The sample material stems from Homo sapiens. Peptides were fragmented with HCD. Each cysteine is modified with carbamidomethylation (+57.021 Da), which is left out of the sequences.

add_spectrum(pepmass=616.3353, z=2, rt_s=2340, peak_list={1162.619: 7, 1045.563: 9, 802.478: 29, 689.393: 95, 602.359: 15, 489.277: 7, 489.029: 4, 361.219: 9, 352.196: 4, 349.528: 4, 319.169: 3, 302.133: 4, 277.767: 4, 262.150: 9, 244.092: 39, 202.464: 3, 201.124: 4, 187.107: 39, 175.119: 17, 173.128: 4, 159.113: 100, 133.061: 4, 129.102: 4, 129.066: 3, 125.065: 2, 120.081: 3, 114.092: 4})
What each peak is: a2+ at 159.113, int IS-CO at 173.128, y1+ at 175.119, b2+ at 187.107, int IS at 201.124, int DQ at 244.092, y2+ at 262.150, b3+ at 302.133, y3+ at 361.219, y4+ at 489.277, y5+ at 602.359, y6+ at 689.393, y7+ at 802.478, y9+ at 1045.563
Best candidate: SVDQISLQVSR (confidence 99%)
Modifications: none; Error: -0.6 ppm; Share of listed intensity explained: 88%; Backbone bonds with an ion: 9 of 10; Source protein: TLR adapter interacting with SLC15A4 on the lysosome (TASL, Q9HAI6); Observed mass: 1230.656 Da; Residues whose order the peaks leave open: S1-V2